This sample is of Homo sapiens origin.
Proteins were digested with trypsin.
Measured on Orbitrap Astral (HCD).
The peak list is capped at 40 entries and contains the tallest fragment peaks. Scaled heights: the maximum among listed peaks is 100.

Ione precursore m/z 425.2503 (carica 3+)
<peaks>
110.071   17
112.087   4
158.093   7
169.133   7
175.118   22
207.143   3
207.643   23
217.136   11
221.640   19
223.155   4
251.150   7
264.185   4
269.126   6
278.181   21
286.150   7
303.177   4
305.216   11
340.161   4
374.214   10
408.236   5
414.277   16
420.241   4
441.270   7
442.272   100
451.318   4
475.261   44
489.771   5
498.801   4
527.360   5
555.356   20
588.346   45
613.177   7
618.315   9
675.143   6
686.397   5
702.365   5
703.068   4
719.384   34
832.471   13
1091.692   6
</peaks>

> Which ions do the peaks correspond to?
175.118 = y1 +R | 303.177 = y2 +Q | 374.214 = y3 +A | 475.261 = y4 +T | 588.346 = y5 +I | 719.384 = y6 +M | 832.471 = y7 +L | 442.272 = b1 +[TMTpro]-H | 221.640 = b1++ | 555.356 = b2 +L | 278.181 = b2++ | 686.397 = b3 +M | 158.093 = y1-NH3 | 286.150 = y2-NH3 | 702.365 = y6-NH3 | 414.277 = a1 | 527.360 = a2 | 110.071 = immonium H | 112.087 = immonium R-NH3 | 305.216 = whole tag

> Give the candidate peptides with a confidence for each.
1. [TMTpro]-HLMITAQR - confident, 99%

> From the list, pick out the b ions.
b1, b2 and b3.

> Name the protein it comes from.
Intermembrane lipid transfer protein VPS13D (VPS13D, Q5THJ4), residues 3929 to 3936.

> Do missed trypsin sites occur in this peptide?
No site was missed.